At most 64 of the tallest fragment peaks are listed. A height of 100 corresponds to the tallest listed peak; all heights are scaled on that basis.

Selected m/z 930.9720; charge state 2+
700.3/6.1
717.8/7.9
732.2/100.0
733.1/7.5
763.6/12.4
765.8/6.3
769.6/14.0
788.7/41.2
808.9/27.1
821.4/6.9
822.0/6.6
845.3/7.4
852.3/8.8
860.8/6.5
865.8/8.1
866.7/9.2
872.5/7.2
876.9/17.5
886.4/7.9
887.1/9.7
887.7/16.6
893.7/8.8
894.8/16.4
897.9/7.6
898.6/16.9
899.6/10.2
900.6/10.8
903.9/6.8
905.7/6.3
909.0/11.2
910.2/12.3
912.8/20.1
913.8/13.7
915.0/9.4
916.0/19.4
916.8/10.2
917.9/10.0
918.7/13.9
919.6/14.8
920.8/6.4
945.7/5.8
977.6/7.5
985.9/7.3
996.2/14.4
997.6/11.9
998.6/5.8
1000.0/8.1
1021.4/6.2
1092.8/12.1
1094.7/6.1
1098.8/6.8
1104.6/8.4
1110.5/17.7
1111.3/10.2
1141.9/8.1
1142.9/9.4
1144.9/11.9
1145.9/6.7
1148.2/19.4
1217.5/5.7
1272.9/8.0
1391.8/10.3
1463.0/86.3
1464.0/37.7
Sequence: TAIIPM(ox)QDVLSLDSDAR (0.90)
Formula: C78H133N21O29S | Mass error: -0.2 ppm | Backbone bonds with an ion: 5 of 16 | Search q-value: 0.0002 | Precursor neutral mass: 1859.929 Da | Order taken from the database: T1-A2, P5-V9, S11-R17
Marked peaks: 732.2: y13^2; 763.6: y7; 788.7: y14^2; 845.3: y15^2; 876.9: y8; 985.9: b9; 1098.8: b10; 1463.0: y13; 1464.0: y13 M+1

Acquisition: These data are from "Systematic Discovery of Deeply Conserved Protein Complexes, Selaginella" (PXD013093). This sample is of Selaginella moellendorffii origin. Proteolysis: trypsin. Acquisition was done on Orbitrap Fusion Lumos. Fragment tolerance: 0.5 m/z.